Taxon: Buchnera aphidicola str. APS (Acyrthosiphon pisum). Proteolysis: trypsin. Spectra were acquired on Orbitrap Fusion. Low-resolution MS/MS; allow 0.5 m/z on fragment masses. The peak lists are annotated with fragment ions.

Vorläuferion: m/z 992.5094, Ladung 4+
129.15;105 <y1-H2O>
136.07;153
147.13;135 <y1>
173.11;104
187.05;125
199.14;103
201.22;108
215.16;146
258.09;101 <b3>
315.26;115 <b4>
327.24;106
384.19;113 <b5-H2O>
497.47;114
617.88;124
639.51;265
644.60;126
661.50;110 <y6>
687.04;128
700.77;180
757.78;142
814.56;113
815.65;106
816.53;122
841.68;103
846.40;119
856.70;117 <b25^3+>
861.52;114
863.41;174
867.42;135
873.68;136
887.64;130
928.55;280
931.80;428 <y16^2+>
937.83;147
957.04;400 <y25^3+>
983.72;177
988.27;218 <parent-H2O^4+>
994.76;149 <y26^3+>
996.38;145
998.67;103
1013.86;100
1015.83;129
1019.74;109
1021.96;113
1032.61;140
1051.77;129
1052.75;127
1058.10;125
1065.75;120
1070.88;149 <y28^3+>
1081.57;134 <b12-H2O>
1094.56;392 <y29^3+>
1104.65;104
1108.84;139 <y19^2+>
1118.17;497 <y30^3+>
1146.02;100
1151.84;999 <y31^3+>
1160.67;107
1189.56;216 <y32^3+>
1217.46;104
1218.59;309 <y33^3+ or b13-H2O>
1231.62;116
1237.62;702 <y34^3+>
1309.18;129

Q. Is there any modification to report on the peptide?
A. Yes. The peptide carries the following: carbamidomethylation on C27.

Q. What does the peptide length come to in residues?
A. It contains 37 residues.

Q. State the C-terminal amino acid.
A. Lysine, written K.

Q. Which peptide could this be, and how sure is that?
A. SGIGSITAADIIHDGDVEIIKPQHVIC(cam)HLTDENASIK [almost certain]

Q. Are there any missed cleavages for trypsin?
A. Missed cleavages: none.

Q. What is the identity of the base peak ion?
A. At m/z 1151.84: y31^3+, corresponding to the last 31 residues (TAADIIHDGDVEIIKPQHVICHLTDENASIK), charge 3+.

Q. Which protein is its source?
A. DNA-directed RNA polymerase subunit alpha (rpoA, P57566), residues 105 to 141.

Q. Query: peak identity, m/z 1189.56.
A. Peak at m/z 1189.56, assigned y32^3+: the last 32 residues (ITAADIIHDGDVEIIKPQHVICHLTDENASIK), charge 3+.